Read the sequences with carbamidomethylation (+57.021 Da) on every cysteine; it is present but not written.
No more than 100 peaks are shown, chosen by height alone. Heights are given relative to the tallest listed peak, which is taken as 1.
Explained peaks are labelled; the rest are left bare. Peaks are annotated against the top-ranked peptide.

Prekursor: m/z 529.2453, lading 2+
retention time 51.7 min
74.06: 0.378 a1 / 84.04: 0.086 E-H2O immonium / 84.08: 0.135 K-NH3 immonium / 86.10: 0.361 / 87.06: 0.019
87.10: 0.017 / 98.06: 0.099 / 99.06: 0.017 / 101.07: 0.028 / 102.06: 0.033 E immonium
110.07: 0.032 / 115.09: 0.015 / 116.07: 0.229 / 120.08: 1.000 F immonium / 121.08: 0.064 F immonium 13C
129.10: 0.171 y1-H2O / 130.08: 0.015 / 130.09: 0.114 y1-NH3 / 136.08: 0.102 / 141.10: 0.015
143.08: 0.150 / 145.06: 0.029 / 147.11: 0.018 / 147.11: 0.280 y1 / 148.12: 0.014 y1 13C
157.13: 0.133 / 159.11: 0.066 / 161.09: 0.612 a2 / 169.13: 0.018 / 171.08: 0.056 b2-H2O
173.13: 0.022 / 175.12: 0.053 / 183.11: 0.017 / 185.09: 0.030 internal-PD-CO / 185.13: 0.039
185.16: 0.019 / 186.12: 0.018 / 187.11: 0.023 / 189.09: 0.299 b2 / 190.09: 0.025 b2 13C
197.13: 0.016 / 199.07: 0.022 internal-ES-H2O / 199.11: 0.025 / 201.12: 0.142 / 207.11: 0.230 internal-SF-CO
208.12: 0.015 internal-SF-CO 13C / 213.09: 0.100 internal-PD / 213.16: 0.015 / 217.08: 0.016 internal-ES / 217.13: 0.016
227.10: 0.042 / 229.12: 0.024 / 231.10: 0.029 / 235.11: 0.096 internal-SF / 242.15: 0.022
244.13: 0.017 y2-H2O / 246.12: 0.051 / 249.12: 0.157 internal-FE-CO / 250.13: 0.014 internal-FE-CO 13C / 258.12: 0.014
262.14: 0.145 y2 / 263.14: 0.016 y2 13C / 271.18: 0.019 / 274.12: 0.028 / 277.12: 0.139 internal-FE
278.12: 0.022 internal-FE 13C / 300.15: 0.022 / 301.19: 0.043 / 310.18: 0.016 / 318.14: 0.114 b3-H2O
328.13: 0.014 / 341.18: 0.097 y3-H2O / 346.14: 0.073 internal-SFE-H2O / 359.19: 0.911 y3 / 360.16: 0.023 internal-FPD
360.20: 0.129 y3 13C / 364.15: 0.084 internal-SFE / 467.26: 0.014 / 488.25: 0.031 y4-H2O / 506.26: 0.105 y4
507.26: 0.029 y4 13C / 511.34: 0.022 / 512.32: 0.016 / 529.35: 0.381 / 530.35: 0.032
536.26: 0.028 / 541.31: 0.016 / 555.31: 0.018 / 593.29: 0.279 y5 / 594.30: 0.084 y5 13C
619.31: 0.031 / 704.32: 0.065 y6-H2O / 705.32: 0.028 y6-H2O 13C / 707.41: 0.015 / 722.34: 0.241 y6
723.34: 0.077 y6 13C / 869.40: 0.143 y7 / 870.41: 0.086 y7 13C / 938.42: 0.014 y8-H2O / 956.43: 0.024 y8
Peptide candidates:
1. TSFESFPDK | 0.99
Modified residues: none
Share of listed intensity explained: 72%
Bond coverage: 8 of 8
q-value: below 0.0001
Protein match: Alpha-1,4 glucan phosphorylase (pygl, A0A8C4IMS3)
Observed mass: 1056.476 Da

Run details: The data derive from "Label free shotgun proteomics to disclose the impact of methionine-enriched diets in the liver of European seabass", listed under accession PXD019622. The sample is from Dicentrarchus labrax. The sample: material: liver; time: 85 days of feeding. The digesting enzyme was trypsin. Instrument = Q Exactive.